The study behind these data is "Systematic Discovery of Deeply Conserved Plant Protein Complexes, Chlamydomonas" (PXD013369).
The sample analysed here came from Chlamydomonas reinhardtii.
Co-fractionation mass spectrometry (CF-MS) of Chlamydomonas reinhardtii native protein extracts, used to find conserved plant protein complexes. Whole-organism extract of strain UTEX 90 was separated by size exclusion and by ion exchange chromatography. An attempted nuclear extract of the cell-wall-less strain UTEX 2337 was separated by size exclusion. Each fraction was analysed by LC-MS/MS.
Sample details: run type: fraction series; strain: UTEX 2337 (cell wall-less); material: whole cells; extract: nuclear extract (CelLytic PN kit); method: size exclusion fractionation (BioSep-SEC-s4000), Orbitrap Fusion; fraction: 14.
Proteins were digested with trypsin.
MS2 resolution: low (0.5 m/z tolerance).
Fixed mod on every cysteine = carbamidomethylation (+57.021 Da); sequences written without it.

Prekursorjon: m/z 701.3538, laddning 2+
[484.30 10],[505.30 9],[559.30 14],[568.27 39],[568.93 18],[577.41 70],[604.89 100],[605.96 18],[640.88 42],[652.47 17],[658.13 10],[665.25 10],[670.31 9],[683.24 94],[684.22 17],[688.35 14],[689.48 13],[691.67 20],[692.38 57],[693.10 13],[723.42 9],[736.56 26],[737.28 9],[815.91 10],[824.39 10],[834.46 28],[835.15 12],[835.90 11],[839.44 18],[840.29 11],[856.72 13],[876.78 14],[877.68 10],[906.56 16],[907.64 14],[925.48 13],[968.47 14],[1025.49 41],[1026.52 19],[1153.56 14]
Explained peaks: 505.30 (y_5), 652.47 (y_6 +F), 723.42 (y_7 +A), 824.39 (y_8 +T), 968.47 (y_10 +GS), 1025.49 (y_11 +G), 1153.56 (y_12 +Q), 577.41 (y_12 2+), 692.38 (parent-H2O 2+), 1026.52 (y_11 13C)
Best match: TFQGGSTAFTSGLK - 0.99
Modifications: none | Calculated mass: 1400.6936 Da | Precursor error: -0.4 ppm | Share of listed intensity explained: 29% | Backbone bonds with an ion: 7 of 13 | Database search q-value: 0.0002 | From protein: Fibrocystin-L (CHLRE_07g340450v5, A0A2K3DKH4) | Organism: Chlamydomonas reinhardtii | Measured neutral mass: 1400.693 Da | Residues whose order the peaks leave open: T1-F2, G5-S6, T10-K14